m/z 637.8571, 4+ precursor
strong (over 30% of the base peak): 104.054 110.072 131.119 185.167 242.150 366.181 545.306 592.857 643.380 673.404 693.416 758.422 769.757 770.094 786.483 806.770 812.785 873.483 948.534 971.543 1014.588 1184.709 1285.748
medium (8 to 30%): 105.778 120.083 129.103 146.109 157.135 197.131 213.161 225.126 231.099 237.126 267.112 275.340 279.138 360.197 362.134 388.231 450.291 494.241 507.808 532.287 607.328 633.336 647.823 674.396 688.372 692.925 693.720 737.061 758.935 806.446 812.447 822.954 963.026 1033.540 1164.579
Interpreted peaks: 545.306 is y4; 673.404 is y5; 786.483 is y6; 450.291 is y7 2+; 1014.588 is y8; 507.808 is y8 2+; 1184.709 is y10; 592.857 is y10 2+; 1285.748 is y11; 643.380 is y11 2+; 692.925 is y12 2+; 758.422 is y13 2+; 822.954 is y14 2+; 873.483 is y15 2+; 971.543 is y17 2+; 693.720 is y18 3+; 769.757 is y20 3+; 812.447 is y21 3+; 242.150 is b2; 607.328 is b5; 1033.540 is b9; 1164.579 is b10; 963.026 is y17-NH3 2+; 225.126 is b2-NH3; 197.131 is internal-PV; 231.099 is internal-TE; 267.112 is internal-EH; 366.181 is internal-VEH; 494.241 is internal-QVEH; 104.054 is immonium M; 110.072 is immonium H; 770.094 is y20 3+ isotope; 812.785 is y21 3+ isotope
Best hit: IQVEHPVTEMVTGIDLIKEQIR, probability 0.99
PTMs: none; Molecular formula: C112H190N30O35S; Precursor mass error: +10.3 ppm; Explained intensity: 68%; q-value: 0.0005; Precursor neutral mass: 2547.399 Da; Residues the ladder does not order: V3-E4, P6-V7, G13-I14, E19-R22

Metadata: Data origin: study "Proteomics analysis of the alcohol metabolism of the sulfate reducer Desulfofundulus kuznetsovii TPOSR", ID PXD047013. Sample: Desulfofundulus sp. TPOSR. Experimental condition: strain: TPOSR (DSM 110707); genome: GCF_011393055.1; material: cells; time: mid-exponential phase. Digestion enzyme: trypsin. The peptide ions were fragmented by HCD; the mass spectrometer was Orbitrap Exploris 480.